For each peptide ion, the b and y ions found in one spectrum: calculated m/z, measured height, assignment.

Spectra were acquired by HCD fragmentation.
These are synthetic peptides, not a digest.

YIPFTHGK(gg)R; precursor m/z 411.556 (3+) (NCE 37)
175.119 ... 28.00% (y1)
277.155 ... 5.00% (b2)
306.172 ... 64.01% (y4 2+)
356.696 ... 22.00% (y5 2+)
417.257 ... 17.00% (y2)
430.230 ... 12.00% (y6 2+)
474.278 ... 93.02% (y3)
478.757 ... 12.00% (y7 2+)
611.337 ... 77.00% (y4)
712.385 ... 100.00% (y5)
859.453 ... 54.98% (y6)

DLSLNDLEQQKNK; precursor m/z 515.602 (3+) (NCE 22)
229.118 ... 11.00% (b2)
316.150 ... 2.00% (b3)
501.764 ... 1.00% (y8 2+)
558.786 ... 8.00% (y9 2+)
615.328 ... 12.00% (y10 2+)
658.844 ... 100.00% (y11 2+)

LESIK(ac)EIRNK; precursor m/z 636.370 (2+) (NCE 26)
147.113 ... 12.00% (y1)
243.134 ... 30.00% (b2)
261.156 ... 3.00% (y2)
330.166 ... 18.99% (b3)
415.248 ... 13.00% (y6 2+)
417.257 ... 14.00% (y3)
471.790 ... 13.00% (y7 2+)
506.295 ... 5.00% (b8 2+)
515.306 ... 100.00% (y8 2+)
530.341 ... 12.00% (y4)
579.828 ... 32.01% (y9 2+)
659.383 ... 24.00% (y5)
829.489 ... 47.00% (y6)
942.573 ... 5.00% (y7)
1011.583 ... 13.00% (b8)
1029.605 ... 39.99% (y8)
1158.648 ... 5.00% (y9)

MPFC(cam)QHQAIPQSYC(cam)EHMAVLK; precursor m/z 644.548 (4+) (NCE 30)
147.113 ... 21.00% (y1)
260.197 ... 15.00% (y2)
349.705 ... 2.00% (y6 2+)
359.265 ... 2.00% (y3)
376.169 ... 3.00% (b3)
401.162 ... 2.00% (b6 2+)
430.302 ... 6.00% (y4)
465.191 ... 26.00% (b7 2+)
488.232 ... 25.00% (y12 3+)
500.710 ... 42.99% (b8 2+)
557.252 ... 12.00% (b9 2+)
561.343 ... 6.00% (y5)
575.773 ... 3.00% (y9 2+)
619.289 ... 8.00% (y10 2+)
683.318 ... 6.00% (y11 2+)
698.402 ... 7.00% (y6)
731.844 ... 100.00% (y12 2+)
734.008 ... 2.00% (y18 3+)
783.031 ... 11.00% (y19 3+)
788.387 ... 7.00% (y13 2+)
801.317 ... 7.00% (b6)
815.382 ... 20.00% (y20 3+)
823.905 ... 3.00% (y14 2+)
827.444 ... 8.00% (y7)
987.475 ... 9.00% (y8)
1000.413 ... 9.00% (b8)
1113.497 ... 12.00% (b9)
1150.538 ... 8.00% (y9)
1237.570 ... 14.00% (y10)
1462.682 ... 8.00% (y12)

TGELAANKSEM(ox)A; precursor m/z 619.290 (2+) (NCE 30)
159.076 ... 48.00% (b2)
237.090 ... 20.00% (y2)
288.119 ... 100.00% (b3)
401.203 ... 27.00% (b4)
472.240 ... 15.00% (b5)
543.277 ... 8.00% (b6)
574.766 ... 5.00% (b11 2+)
581.260 ... 13.00% (y5)
695.303 ... 30.00% (y6)
766.340 ... 79.00% (y7)
837.377 ... 83.01% (y8)
950.461 ... 28.00% (y9)
1001.490 ... 14.00% (b10)

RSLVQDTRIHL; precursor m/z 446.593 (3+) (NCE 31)
132.102 ... 28.00% (y1)
269.161 ... 18.01% (y2)
320.200 ... 60.01% (y5 2+)
357.224 ... 52.00% (b3)
456.293 ... 39.99% (b4)
478.767 ... 100.00% (b8 2+)
535.309 ... 24.00% (b9 2+)
584.352 ... 9.00% (b5)
603.839 ... 46.00% (b10 2+)
639.394 ... 18.01% (y5)
699.378 ... 73.00% (b6)
754.421 ... 20.00% (y6)
882.479 ... 9.00% (y7)